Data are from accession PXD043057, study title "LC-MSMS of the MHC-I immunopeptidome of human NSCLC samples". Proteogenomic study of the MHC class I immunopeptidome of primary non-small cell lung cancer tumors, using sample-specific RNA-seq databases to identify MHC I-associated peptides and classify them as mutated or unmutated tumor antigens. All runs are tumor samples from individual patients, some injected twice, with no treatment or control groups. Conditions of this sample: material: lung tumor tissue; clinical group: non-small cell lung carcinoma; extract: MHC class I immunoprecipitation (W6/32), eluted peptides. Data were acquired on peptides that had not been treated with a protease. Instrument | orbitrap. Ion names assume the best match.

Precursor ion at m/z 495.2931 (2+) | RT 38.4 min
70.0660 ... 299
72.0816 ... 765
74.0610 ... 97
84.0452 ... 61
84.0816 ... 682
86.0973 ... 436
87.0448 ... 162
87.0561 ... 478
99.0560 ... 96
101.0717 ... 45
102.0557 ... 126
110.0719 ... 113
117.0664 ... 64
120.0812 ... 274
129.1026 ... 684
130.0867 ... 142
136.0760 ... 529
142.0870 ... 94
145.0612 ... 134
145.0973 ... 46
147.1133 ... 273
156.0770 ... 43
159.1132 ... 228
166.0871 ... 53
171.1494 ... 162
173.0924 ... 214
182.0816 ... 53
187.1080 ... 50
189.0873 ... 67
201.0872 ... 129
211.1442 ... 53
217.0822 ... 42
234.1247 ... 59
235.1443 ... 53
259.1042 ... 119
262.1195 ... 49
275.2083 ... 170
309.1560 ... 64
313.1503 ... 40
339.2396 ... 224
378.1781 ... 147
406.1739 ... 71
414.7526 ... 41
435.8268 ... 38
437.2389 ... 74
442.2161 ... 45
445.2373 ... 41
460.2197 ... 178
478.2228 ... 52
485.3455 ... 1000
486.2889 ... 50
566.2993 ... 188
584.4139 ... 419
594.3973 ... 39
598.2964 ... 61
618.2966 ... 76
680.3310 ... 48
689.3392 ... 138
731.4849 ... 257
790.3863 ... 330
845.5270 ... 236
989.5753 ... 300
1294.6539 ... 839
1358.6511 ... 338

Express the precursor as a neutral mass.
With 1.00728 as the proton mass, (m/z − 1.00728) × 2 = 988.572 Da.

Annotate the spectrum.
{"y4+": 485.3455, "immonium V": 72.0816, "y1-H2O+": 129.1026, "immonium K-NH3": 84.0816, "immonium N": 87.0561, "immonium L/I": 86.0973, "y5+": 584.4139, "prec+": 989.5753, "immonium P": 70.0660, "immonium F": 120.0812, "y1+": 147.1133, "y6+": 731.4849, "y7+": 845.5270, "int PLK": 339.2396, "y2+": 275.2083, "a4+": 378.1781, "y1-NH3+": 130.0867, "b2+": 145.0612, "b3+": 259.1042, "b4+": 406.1739, "a2+": 117.0664, "prec-H2O++": 486.2889, "y7-NH3++": 414.7526}

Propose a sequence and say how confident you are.
1. GSNFVPLKK, 99%